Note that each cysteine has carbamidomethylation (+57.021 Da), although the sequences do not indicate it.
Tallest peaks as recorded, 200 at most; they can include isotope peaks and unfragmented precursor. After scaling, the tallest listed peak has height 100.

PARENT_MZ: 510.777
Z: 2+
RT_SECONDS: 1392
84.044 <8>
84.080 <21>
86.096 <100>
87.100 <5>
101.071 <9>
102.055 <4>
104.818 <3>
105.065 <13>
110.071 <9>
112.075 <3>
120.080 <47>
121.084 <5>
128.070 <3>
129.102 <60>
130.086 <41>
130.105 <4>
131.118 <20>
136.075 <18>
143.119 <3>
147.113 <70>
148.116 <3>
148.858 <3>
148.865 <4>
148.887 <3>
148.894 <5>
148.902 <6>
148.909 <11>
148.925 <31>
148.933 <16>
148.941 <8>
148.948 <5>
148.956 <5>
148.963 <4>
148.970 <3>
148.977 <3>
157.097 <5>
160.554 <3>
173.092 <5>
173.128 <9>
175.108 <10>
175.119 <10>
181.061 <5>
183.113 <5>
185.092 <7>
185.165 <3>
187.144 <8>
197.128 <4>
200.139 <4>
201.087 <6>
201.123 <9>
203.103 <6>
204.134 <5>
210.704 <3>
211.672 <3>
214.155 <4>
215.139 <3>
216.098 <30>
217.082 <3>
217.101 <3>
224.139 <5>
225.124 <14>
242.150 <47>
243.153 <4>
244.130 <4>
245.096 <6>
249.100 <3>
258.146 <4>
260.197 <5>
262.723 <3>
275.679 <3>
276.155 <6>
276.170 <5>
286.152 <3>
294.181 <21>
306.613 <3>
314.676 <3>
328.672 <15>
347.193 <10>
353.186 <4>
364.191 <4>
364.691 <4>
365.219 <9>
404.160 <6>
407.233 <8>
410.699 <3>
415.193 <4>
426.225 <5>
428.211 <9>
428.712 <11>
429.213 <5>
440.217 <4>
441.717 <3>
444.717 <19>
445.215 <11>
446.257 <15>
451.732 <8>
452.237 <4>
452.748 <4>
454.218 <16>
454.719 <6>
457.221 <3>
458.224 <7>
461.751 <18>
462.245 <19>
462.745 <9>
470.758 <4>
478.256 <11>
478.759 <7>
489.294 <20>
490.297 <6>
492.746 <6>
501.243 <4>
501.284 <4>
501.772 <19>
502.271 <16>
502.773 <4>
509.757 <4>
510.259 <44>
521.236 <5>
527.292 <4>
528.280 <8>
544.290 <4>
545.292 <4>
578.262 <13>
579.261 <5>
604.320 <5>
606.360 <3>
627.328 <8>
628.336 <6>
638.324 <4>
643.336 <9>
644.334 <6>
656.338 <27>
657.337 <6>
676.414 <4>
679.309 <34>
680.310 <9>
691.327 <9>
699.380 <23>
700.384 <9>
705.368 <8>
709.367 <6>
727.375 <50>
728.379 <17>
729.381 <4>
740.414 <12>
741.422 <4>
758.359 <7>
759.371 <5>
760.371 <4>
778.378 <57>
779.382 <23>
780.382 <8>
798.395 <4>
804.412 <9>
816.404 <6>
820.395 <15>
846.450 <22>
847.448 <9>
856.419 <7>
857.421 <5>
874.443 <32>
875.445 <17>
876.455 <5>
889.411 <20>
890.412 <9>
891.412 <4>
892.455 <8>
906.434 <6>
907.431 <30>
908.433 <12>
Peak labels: 147.113 y1; 294.181 y2; 365.219 y3; 606.360 y5; 446.257 y7++; 286.152 b2; 415.193 b3; 528.280 b4; 656.338 b5; 328.672 b5++; 727.375 b6; 364.191 b6++; 874.443 b7; 129.102 y1-H2O; 130.086 y1-NH3; 276.170 y2-H2O; 638.324 b5-H2O; 709.367 b6-H2O; 102.055 a1; 699.380 a6; 846.450 a7; 501.772 precursor-H2O++; 527.292 int. REIQ; 84.044 immonium E-H2O; 84.080 immonium K-NH3; 86.096 immonium L/I; 101.071 immonium Q; 120.080 immonium F; 87.100 immonium L/I M+1; 121.084 immonium F M+1; 130.105 y1-H2O M+1; 148.116 y1 M+1; 502.271 precursor-H2O++ M+1; 502.773 precursor-H2O++ M+2; 657.337 b5 M+1; 700.384 a6 M+1; 728.379 b6 M+1; 729.381 b6 M+2; 847.448 a7 M+1; 875.445 b7 M+1; 876.455 b7 M+2
Best candidate: EREIQAFK - very strong, 99%
Mods: none
Chemical formula: C45H73N13O14
Calculated monoisotopic mass: 1019.5400 Da
Bond coverage: 7 of 7
Source protein: DNA topoisomerase 1 (topA, A0A2D3L6X6)
Taxon: Prevotella intermedia
Order not shown by the fragments: none
Further peaks fit a co-eluting peptide: ISDTDWRK/2 at m/z 510.76, with 201.123 b2; 489.294 y3; 604.320 y4; 705.368 y5; 820.395 y6; 907.431 y7

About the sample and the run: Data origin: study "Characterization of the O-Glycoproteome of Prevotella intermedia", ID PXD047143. The biological source of the sample is Prevotella intermedia ATCC 25611 = DSM 20706. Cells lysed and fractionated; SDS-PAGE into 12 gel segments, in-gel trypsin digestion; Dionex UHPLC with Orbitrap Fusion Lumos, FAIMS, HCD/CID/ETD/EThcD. Sample conditions: strain: ATCC 25611. Enzymatic digestion was performed using trypsin. Instrument | Orbitrap Fusion Lumos.